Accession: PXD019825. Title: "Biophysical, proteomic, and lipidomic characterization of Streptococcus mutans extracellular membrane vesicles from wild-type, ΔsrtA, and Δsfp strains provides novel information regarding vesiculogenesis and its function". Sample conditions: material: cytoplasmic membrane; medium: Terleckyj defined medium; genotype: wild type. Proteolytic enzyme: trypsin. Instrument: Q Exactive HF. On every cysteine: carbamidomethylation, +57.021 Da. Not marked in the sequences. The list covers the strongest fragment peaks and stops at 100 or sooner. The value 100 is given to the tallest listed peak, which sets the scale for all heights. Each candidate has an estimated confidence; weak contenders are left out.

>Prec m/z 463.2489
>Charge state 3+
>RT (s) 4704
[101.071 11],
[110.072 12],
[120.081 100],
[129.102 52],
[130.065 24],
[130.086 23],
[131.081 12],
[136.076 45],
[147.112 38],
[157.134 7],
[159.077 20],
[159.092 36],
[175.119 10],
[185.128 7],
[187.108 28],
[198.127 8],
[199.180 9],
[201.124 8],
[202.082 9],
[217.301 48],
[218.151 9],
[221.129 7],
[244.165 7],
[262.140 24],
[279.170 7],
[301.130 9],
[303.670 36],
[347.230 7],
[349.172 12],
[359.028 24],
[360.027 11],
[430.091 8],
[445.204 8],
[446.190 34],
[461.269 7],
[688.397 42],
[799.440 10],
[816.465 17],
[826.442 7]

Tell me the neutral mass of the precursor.
Multiplying (m/z − 1.00728) by 3 gives a neutral mass of 1386.725 Da.

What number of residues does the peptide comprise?
The peptide is 13 residues long.

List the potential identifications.
ASGGWLQNLNSLK 99%

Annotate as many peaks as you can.
m/z 101.071: Q immonium
m/z 129.102: y1-H2O
m/z 130.086: y1-NH3
m/z 131.081: a2
m/z 147.112: y1
m/z 159.077: b2
m/z 159.092: W immonium
m/z 202.082: SGG internal
m/z 279.170: y5-NH3++
m/z 301.130: GGW internal
m/z 347.230: y3
m/z 461.269: y4
m/z 688.397: y6
m/z 799.440: y7-NH3
m/z 816.465: y7

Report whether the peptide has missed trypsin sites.
Missed sites: 0.